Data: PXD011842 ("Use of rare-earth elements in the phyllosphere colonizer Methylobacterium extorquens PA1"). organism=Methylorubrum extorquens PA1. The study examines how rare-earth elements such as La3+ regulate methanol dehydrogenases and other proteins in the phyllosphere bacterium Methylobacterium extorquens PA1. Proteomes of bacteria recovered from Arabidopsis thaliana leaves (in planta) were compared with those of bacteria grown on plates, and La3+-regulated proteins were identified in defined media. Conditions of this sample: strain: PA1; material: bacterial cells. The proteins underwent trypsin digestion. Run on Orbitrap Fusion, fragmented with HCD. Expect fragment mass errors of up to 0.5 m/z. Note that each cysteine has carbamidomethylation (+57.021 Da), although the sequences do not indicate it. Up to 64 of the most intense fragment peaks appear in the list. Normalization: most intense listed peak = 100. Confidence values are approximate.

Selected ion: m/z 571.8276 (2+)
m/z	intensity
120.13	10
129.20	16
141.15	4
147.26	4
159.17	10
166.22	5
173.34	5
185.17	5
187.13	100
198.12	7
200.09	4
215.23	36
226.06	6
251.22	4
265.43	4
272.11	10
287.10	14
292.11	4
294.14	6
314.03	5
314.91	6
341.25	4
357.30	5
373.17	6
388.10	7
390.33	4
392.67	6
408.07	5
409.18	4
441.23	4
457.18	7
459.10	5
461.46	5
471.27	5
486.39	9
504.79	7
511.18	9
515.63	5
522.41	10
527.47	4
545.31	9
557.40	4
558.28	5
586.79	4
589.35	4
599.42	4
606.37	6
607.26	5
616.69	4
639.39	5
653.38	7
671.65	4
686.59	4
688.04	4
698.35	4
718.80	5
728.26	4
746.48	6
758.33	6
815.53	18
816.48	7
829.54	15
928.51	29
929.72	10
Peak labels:
166.22: y1 +F
294.14: y2 +K
457.18: y3 +Y
558.28: y4 +T
758.33: y6 +SL
815.53: y7 +G
928.51: y8 +L
215.23: b2 +TI
686.59: b7
653.38: y5-H2O
187.13: a2
357.30: a4
120.13: immonium F
816.48: y7 iso1
Leading candidate: TILGSLTYKF
Certainty: secure
Lower-ranked matches: none found
Error: +2.0 ppm | Matched intensity: 45% | Bonds covered: 7 of 9 | Stretches of unproven order: T1-I2, S5-L6